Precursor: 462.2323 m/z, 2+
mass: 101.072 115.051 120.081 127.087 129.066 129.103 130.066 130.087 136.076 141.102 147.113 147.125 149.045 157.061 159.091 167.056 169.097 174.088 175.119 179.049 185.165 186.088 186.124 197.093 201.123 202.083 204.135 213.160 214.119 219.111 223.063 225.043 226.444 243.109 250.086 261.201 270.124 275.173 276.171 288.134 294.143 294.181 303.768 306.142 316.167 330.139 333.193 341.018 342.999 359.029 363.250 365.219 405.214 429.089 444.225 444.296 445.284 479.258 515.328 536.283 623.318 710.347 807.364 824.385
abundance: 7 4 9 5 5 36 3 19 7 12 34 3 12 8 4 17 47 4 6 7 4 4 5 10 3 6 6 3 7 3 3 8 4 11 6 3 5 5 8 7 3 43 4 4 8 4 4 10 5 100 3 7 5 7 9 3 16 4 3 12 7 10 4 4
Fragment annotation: y_1 (147.113); y_2 (294.181); y_4 (479.258); y_5 (536.283); y_6 (623.318); y_7 (710.347); y_8 (824.385); b_2 (214.119); y_1-18 (129.103); y_1-17 (130.087); y_2-18 (276.171); y_3-17 (405.214); y_8-17 (807.364); b_2-17 (197.093); a_2 (186.124); int. SGG (202.083); int. GGQ (243.109); int. SGGQ (330.139); Q immonium (101.072); F immonium (120.081)
Sequence: VNSSGGQFK
Reliability: confident, 99%
Competing matches: none
Modifications: none; Molecular formula: C39H62N12O14; Error: -0.9 ppm; Backbone bonds with an ion: 7 of 8; Source protein: Muscle-specific protein 20 (Mp20, P14318); Residues: 66-74

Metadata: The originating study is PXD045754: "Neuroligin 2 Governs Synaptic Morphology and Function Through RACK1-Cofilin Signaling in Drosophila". Sample origin: Drosophila melanogaster. The study asks how Drosophila Neuroligin 2 (DNlg2) controls F-actin assembly at the neuromuscular junction. Mass spectrometry was used to find DNlg2-interacting proteins. One experiment used GFP-Trap pull-down of EGFP-tagged DNlg2 against a GFP-only control. The other used GST pull-downs of the extracellular and intracellular DNlg2 fragments incubated with adult fly head lysate. The sample: extract: affinity pull-down. The digesting enzyme was trypsin. Instrument: Q Exactive; fragmentation: HCD.